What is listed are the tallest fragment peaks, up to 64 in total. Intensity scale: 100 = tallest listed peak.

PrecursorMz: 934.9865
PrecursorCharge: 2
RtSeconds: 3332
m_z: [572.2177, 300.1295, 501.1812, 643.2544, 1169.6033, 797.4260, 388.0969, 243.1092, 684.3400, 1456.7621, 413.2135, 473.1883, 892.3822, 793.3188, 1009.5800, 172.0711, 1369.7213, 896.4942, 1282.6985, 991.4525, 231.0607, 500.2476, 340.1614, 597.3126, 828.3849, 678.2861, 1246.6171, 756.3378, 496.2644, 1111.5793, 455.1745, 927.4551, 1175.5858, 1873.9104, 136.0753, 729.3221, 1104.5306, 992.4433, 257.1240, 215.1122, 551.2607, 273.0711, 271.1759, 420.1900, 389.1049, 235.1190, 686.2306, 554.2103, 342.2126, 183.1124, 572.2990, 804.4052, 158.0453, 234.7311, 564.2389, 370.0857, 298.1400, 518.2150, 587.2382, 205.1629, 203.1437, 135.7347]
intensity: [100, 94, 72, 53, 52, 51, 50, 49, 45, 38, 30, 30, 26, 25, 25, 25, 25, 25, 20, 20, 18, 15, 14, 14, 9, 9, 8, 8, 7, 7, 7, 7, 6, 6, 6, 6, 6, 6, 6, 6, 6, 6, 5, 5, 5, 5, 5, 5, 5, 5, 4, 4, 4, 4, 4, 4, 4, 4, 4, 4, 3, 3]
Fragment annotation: 172.0711 b(2) | 215.1122 a(3) | 235.1190 PH internal | 243.1092 b(3) | 300.1295 b(4) | 340.1614 y(3) | 413.2135 b(5) | 496.2644 y(4) | 500.2476 b(6) | 597.3126 y(5) | 684.3400 y(6) | 797.4260 y(7) | 896.4942 y(8) | 1009.5800 y(9) | 1169.6033 y(10) | 1282.6985 y(11) | 1369.7213 y(12) | 1456.7621 y(13)
First choice: (+43.01)-AGAGLSSLC(+57.02)LVLSTRPHS, probability 0.99
PTMs: carbamylation on the N-terminus and carbamidomethylation on C9 | Molecular formula: C78H133N25O26S | Theoretical neutral mass: 1867.9574 Da | Mass error: +0.5 ppm | Cleavages seen: 14 of 17 | From protein: Putative hydrolase DDAH2 (DDAH2, O95865) | Location: 268-285 | Precursor neutral mass: 1867.958 Da

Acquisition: The sample originates from Homo sapiens. Conditions of this sample: material: lung tissue; clinical group: adjacent non-tumor lung; method: label-free LC-MS/MS, Q Exactive, basic reversed-phase fractionation; fraction: bRPLC fraction 06. MS/MS fragmentation: HCD.